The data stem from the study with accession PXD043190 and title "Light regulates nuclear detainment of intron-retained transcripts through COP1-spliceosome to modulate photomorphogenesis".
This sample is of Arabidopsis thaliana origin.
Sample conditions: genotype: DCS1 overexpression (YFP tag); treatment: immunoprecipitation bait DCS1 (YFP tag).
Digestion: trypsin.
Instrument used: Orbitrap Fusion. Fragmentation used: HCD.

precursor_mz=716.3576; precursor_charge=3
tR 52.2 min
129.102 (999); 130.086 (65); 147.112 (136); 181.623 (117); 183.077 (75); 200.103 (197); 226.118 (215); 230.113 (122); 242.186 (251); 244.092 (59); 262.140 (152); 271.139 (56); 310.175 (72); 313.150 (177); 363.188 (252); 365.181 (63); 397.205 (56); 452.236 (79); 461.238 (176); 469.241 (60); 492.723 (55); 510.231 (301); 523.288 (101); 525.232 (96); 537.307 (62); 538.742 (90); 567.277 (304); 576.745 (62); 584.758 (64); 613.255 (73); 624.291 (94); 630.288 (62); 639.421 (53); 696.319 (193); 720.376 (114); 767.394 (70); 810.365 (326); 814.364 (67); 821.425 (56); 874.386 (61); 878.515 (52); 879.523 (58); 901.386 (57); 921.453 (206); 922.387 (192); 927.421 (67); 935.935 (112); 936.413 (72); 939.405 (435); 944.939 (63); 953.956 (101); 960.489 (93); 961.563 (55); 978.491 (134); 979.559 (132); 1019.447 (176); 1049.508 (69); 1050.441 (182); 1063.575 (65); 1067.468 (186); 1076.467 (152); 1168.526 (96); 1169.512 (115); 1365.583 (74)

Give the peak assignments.
y1-H2O = 129.102; y1-NH3 = 130.086; y1 = 147.112; b2 = 242.186; y2 = 262.140; int PQS = 313.150; y3 = 363.188; int PQSPL = 523.288; y9-H2O(2+) = 525.232; b5-NH3 = 537.307; y5 = 567.277; y10(2+) = 584.758; y6 = 696.319; y7 = 810.365; b9 = 878.515; b9 M+1 = 879.523; y8-NH3 = 922.387; y8 = 939.405; y18-NH3(2+) = 944.939; b10 = 979.559; y9-NH3 = 1050.441; b11-NH3 = 1063.575; y9 = 1067.468; y13-H2O = 1365.583

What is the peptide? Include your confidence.
#1 LKPQSPLGGTTQENEGFTDK (0.99)

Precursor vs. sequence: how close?
Theoretical m/z 716.3587; mass error -1.5 ppm.

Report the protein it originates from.
Protein IQ-DOMAIN 2 (IQD2, Q93ZH7), residues 402 to 421; it is shared, with other genes numbering 1.

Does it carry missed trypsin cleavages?
Zero.